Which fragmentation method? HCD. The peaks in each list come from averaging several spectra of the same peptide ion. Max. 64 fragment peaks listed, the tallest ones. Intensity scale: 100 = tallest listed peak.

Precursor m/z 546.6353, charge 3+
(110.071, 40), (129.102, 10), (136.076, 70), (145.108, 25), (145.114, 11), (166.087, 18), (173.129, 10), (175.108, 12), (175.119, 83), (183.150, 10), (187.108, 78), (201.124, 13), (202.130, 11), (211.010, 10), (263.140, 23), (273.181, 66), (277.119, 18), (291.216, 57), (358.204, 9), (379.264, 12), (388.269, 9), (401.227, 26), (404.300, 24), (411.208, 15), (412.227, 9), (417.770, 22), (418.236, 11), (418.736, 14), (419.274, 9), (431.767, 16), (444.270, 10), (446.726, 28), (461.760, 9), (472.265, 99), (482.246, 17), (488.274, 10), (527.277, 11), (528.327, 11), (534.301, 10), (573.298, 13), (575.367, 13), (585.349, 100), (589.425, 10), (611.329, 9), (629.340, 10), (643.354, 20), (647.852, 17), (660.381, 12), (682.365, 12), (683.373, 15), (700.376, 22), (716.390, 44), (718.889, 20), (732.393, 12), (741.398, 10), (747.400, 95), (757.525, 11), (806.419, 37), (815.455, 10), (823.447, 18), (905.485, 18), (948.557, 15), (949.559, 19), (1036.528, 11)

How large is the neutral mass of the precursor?
The neutral mass is 1636.884 Da, from (m/z − 1.00728) × 3.

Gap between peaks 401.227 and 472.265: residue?
The gap equals 71.038 and corresponds to alanine (A), which has a residue mass of 71.037.

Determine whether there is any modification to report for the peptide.
Affirmative: an iTRAQ 4-plex tag on the N-terminus.

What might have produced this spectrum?
[+144.1021]-GAAGALMVYDITRR
How sure: 99%
Alternative assignments: n/a

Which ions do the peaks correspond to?
- 136.076: Imm-Y
- 145.108: cleaved tag
- 175.119: y1
- 202.130: b1
- 263.140: int. VY
- 273.181: y4 2+
- 401.227: b4
- 412.227: y6 2+
- 444.270: a5
- 461.760: y7 2+
- 472.265: b5
- 527.277: y8 2+
- 528.327: y4-NH3
- 585.349: b6
- 643.354: y5-NH3
- 647.852: y11 2+
- 660.381: y5
- 683.373: y12 2+
- 716.390: b7
- 718.889: y13 2+
- 732.393: b13 2+
- 806.419: y6-NH3
- 815.455: b8
- 823.447: y6
- 905.485: y7-NH3
- 1036.528: y8-NH3

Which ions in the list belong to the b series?
b1, b4, b5, b6, b7, b8 and b13.

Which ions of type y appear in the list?
y1, y4, y5, y6, y7, y8, y11, y12 and y13.